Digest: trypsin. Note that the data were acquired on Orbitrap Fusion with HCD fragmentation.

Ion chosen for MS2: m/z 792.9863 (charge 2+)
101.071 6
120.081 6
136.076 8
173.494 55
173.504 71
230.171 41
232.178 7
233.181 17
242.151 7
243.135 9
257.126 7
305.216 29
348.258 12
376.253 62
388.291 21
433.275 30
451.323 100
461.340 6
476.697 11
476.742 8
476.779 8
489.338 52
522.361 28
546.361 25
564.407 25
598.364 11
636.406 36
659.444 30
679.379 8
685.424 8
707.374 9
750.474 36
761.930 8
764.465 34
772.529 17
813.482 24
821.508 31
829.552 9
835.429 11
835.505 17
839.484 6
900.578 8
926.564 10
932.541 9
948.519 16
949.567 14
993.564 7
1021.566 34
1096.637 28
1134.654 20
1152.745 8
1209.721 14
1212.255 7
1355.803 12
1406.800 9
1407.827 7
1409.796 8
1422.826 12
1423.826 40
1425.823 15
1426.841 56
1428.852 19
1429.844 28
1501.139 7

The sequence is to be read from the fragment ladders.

The neutral mass is 1583.958 Da for the 2+ precursor at m/z 792.9863.

y series, read from the C-terminus, beginning at water plus a proton (19.018):
y1 451.323: +432.305 = K(+304.21)
y2 564.407: +113.084 = L/I
y 750.474: +186.067 = a gap that fits W, or A + D, or E + G (order open)
y 821.508: +71.034 = A
y 949.567: +128.059 = Q
y 1096.637: +147.070 = F
y 1209.721: +113.084 = L/I
What remains between the final y ion and the whole peptide (MH+)? 375.24 = A with the terminal +304.21

b ladder (N-terminus first), start = proton (1.007):
b1 376.253: +375.246 = A with the terminal +304.21
b2 489.338: +113.085 = L/I
b3 636.406: +147.068 = F
b4 764.465: +128.059 = Q
b5 835.505: +71.040 = A
b 1021.566: +186.061 = a gap that fits W, or A + D, or E + G (order open)
b 1134.654: +113.088 = L/I
MH+ less water exceeds the last b ion by 432.30, corresponding to K(+304.21)

Combined: (tmtpro)-ALFQA{186.061}LK(tmtpro). These steps give only the mass of each gap. Read L as L or I.

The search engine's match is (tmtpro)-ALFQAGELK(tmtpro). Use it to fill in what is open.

186.061 = GE (calculated 186.064)
Its calculated mass is 1583.953 Da, and the precursor gives 1583.958.

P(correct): 99%
Identified fragments: {"imm. Q": 101.071, "imm. F": 120.081, "int EL": 243.135, "int QAG": 257.126, "tag ion": 305.216, "a1": 348.258, "b1": 376.253, "y1": 451.323, "a2": 461.340, "b2": 489.338, "y2": 564.407, "b3": 636.406, "y4": 750.474, "b4": 764.465, "y5": 821.508, "b5": 835.505, "y6-NH3": 932.541, "y6": 949.567, "b7": 1021.566, "y7": 1096.637, "b8": 1134.654, "y8": 1209.721}